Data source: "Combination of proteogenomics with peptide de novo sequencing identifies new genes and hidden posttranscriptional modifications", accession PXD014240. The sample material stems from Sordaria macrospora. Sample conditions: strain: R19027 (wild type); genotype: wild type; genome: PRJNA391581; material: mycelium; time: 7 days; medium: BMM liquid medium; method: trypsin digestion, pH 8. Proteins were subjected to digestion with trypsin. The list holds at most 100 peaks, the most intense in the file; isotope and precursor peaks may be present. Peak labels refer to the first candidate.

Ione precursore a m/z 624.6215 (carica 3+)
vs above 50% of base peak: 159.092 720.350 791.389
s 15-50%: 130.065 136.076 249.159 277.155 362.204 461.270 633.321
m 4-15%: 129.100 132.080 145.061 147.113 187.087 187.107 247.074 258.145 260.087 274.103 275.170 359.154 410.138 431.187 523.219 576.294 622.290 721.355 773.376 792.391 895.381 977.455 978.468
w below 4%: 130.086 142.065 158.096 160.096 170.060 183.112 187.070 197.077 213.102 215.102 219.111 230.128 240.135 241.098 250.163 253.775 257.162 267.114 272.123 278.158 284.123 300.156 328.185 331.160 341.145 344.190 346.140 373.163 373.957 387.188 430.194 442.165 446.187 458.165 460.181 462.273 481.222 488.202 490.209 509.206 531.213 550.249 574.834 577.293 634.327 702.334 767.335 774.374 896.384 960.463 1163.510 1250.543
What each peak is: y1 (147.11) | y2 (275.17) | y3 (362.20) | y4 (461.27) | y5 (576.29) | y6 (633.32) | y7 (720.35) | y8 (791.39) | y9 (977.46) | y11 (1163.51) | y12 (1250.54) | b2 (277.16) | b4 (523.22) | b5 (622.29) | b8 (895.38) | y1-NH3 (130.09) | y2-H2O (257.16) | y2-NH3 (258.15) | y3-H2O (344.19) | y7-H2O (702.33) | y8-H2O (773.38) | y8-H2O++ (387.19) | a2 (249.16) | int(SG) (145.06) | int(GE) (187.07) | int(VS) (187.11) | int(DV) (215.10) | int(MD) (247.07) | int(SGD) (260.09) | int(GDV) (272.12) | int(SGE) (274.10) | int(MDV) (346.14) | int(DVSG) (359.15) | int(YMD) (410.14) | int(DVSQ) (430.19) | int(SGEW) (460.18) | int(YMDV) (509.21) | Imm-Y (136.08) | Imm-W (159.09) | Imm-W 13C (160.10) | a2 13C (250.16) | b2 13C (278.16) | y4 13C (462.27) | y5 13C (577.29) | y6 13C (634.33) | y7 13C (721.36) | y8-H2O 13C (774.37) | y8 13C (792.39) | b8 13C (896.38)
Leading candidate: LYMDVSGEWASGDVSQK
Assignment confidence: 0.99
Runners-up: -
Elemental formula: C81H122N20O29S; Theoretical neutral mass: 1870.8407 Da; Error: +1.0 ppm; Backbone bonds with an ion: 13 of 16; Protein match: Glutaminase GtaA (SMACR_06286, A0A8S8ZZ04); Protein positions: 155-171; Taxon: Sordaria macrospora